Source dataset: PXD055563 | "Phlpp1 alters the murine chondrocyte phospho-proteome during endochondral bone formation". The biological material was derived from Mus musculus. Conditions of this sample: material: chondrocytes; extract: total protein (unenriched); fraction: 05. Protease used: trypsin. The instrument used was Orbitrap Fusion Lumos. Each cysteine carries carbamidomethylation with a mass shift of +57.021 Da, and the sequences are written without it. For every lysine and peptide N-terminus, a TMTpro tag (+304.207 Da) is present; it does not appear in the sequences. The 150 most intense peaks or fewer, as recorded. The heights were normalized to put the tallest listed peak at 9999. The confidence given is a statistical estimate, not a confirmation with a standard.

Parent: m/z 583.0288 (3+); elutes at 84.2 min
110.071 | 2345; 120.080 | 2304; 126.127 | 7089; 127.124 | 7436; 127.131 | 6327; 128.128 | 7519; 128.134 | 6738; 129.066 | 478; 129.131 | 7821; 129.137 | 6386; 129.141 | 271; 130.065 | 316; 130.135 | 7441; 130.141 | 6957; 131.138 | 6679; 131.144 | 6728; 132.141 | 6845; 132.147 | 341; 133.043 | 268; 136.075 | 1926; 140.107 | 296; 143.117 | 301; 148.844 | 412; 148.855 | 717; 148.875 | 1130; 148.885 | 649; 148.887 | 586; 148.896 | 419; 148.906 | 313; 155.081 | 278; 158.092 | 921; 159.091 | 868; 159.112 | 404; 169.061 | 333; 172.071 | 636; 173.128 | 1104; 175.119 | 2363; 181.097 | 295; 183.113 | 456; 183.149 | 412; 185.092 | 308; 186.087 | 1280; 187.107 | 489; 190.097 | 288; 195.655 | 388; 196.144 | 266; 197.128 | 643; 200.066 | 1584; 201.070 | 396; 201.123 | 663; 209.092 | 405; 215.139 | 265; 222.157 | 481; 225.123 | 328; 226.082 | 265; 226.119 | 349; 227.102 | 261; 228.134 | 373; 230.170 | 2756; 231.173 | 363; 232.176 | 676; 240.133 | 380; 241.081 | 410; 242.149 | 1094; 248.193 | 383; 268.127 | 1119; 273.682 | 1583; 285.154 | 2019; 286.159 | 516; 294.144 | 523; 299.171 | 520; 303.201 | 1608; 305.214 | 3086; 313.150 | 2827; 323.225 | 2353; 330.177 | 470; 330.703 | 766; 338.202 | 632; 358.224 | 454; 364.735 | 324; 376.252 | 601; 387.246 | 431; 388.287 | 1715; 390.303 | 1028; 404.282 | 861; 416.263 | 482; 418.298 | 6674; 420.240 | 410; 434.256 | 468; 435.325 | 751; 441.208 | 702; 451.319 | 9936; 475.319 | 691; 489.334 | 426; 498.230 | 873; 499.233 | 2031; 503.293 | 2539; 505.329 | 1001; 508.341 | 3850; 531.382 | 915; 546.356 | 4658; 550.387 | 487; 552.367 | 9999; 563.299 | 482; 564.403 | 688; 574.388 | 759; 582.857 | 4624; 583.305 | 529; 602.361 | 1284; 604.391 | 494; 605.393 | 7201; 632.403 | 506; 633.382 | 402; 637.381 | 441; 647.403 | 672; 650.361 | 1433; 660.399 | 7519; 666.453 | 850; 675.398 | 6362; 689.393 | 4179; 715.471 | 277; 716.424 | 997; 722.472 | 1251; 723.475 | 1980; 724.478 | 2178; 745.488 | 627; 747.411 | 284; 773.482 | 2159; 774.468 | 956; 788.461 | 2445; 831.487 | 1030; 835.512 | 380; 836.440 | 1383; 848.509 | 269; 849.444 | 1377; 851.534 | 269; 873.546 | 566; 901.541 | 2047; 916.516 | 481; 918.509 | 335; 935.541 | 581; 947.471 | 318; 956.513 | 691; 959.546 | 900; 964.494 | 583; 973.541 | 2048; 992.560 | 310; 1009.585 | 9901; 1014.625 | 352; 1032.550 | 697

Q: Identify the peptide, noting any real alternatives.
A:
- LQNLQLQPGK, high

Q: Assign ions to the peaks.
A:
126.127: tag reporter
127.124: tag reporter
127.131: tag reporter
128.128: tag reporter
128.134: tag reporter
129.131: tag reporter
129.137: tag reporter
129.141: tag reporter
130.135: tag reporter
130.141: tag reporter
131.138: tag reporter
131.144: tag reporter
132.141: tag reporter
132.147: tag reporter
303.201: y3 2+
305.214: cleaved tag
390.303: a1
418.298: b1
451.319: y1
508.341: y2
546.356: b2
605.393: y3
632.403: a3
660.399: b3
716.424: y4-NH3
745.488: a4
773.482: b4
873.546: a5
901.541: b5
1014.625: b6

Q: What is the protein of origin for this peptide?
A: Sterol carrier protein 2 (Scp2, P32020), residues 535 to 544.

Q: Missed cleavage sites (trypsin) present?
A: Zero.